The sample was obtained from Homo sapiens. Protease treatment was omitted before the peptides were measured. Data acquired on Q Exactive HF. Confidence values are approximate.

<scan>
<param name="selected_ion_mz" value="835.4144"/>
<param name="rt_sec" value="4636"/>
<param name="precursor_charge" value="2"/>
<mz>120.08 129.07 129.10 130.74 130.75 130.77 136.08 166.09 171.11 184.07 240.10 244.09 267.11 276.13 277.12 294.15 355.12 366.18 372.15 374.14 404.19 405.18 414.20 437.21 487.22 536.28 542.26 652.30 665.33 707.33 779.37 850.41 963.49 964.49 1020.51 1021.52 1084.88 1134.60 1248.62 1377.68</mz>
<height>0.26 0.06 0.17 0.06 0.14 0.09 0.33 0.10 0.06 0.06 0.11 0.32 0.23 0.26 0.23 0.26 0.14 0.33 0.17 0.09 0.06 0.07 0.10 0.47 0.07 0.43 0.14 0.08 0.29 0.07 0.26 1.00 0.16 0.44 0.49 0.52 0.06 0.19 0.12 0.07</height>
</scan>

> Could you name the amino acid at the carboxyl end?
F, that is, phenylalanine.

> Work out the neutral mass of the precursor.
1668.814 Da, from (m/z − 1.00728) × 2.

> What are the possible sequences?
[Acetyl]-SHVAVENALGLDQQF (confidence 0.99)

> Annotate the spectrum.
mz,ion
166.09,y1+ +F
294.15,y2+ +Q
707.33,y6+
267.11,b2+ +[Acetyl]-SH
366.18,b3+ +V
437.21,b4+ +A
536.28,b5+ +V
665.33,b6+ +E
779.37,b7+ +N
850.41,b8+ +A
963.49,b9+ +L
1020.51,b10+ +G
1248.62,b12+ +LD
276.13,y2-H2O+
277.12,y2-NH3+
404.19,y3-H2O+
405.18,y3-NH3+
171.11,int(VA)
244.09,int(EN)
372.15,int(DQQ)
414.20,int(AVEN)
120.08,immonium F
1021.52,b10+ iso1

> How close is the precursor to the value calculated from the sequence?
Expected m/z 835.4127; deviation +2.1 ppm.

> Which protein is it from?
ATP-dependent RNA helicase DDX3X (DDX3X, O00571), residues 2 to 16.